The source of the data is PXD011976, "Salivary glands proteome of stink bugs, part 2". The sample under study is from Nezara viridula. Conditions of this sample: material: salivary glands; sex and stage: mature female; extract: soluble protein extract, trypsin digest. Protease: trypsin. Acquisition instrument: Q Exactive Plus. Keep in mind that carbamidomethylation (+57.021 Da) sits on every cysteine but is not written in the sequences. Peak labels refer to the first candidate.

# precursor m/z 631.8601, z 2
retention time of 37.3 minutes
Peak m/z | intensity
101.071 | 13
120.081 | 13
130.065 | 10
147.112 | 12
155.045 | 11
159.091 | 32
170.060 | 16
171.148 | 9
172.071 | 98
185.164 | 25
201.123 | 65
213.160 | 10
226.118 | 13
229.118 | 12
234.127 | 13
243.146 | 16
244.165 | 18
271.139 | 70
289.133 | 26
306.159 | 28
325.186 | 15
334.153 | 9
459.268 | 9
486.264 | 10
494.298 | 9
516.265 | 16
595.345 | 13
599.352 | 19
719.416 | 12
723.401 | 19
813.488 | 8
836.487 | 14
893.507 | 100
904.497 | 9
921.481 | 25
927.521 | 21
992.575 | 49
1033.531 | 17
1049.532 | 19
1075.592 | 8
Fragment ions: y1 +K (147.112), y4 +SFL (494.298), y5 +T (595.345), y6 +Q (723.401), y7 +I (836.487), y8 +G (893.507), y9 +V (992.575), b2 +GN (172.071), b3 +V (271.139), b2-17 (155.045), a3 (243.146), imm Q (101.071), imm F (120.081)
Best candidate: GNVVGIQTSFLK (firm, 99%)
Modified residues: none; Chemical formula: C57H95N15O17; Precursor error: +2.1 ppm; Cleavages seen: 8 of 11; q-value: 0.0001; Measured neutral mass: 1261.706 Da; Order taken from the database: G1-N2, S9-L11